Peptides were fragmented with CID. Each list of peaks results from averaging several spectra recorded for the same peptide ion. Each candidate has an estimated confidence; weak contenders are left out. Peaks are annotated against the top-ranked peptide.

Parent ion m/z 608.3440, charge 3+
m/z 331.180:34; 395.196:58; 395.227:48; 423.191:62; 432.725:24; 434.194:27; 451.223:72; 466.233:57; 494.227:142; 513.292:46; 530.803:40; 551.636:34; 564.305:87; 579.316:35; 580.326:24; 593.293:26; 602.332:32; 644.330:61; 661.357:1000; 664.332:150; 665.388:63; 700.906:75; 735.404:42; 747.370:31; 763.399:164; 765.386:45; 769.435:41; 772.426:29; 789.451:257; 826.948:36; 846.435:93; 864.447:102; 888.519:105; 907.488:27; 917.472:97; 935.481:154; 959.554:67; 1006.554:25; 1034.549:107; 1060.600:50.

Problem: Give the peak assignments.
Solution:
mz,ion
451.223,y3 +FER
564.305,y4 +I
661.357,y5 +P
331.180,y5²⁺
789.451,y6 +K
395.227,y6²⁺
888.519,y7 +V
959.554,y8 +A
1060.600,y9 +T
530.803,y9²⁺
665.388,y12²⁺ +IGV
700.906,y13²⁺ +A
769.435,y14²⁺ +H
513.292,y14³⁺
826.948,y15²⁺ +D
551.636,y15³⁺
423.191,b4
494.227,b5 +A
664.332,b7 +IG
763.399,b8 +V
864.447,b9 +T
432.725,b9²⁺
935.481,b10 +A
1034.549,b11 +V
434.194,y3-NH3
644.330,y5-NH3
772.426,y6-NH3
846.435,b9-H2O
917.472,b10-H2O
395.196,a4
466.233,a5
735.404,a8
907.488,a10
1006.554,a11
602.332,p-H2O³⁺

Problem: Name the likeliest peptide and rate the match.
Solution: GLDHAIGVTAVKPIFER - very high, 99%